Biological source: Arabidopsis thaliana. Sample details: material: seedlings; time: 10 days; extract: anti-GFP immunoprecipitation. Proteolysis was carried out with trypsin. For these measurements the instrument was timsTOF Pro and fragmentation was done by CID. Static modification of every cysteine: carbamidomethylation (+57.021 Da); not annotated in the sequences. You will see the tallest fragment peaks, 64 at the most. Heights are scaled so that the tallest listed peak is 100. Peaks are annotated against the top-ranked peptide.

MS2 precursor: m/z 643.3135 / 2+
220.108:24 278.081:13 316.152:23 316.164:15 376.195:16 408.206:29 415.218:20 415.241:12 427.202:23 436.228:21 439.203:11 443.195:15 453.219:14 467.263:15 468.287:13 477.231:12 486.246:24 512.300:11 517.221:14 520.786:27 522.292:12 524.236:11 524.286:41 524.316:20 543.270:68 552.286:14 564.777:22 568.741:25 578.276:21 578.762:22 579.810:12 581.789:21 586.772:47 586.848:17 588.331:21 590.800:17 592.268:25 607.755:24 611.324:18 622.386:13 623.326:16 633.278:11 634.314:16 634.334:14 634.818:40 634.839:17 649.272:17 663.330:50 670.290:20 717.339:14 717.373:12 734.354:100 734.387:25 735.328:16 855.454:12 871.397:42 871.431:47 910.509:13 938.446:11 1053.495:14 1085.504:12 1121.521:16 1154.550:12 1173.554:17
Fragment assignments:
477.231 y4
734.354 y6
871.397 y7
1085.504 y9
586.772 y10++
316.152 b3
415.218 b4
552.286 b5
623.326 b6
938.446 b8
427.202 y7-H2O++
1121.521 b10-H2O
524.286 a5
634.314 parent-H2O++
Candidates, best first: {"ISDVHAWENSK": "99%"}
Modified residues: none; Monoisotopic mass: 1284.6099 Da; Precursor error: +2.0 ppm; Backbone bonds with an ion: 8 of 10; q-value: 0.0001; Source protein: Remorin (DBP, O80837); Protein positions: 104-114; Species: Arabidopsis thaliana; Order not shown by the fragments: N9-K11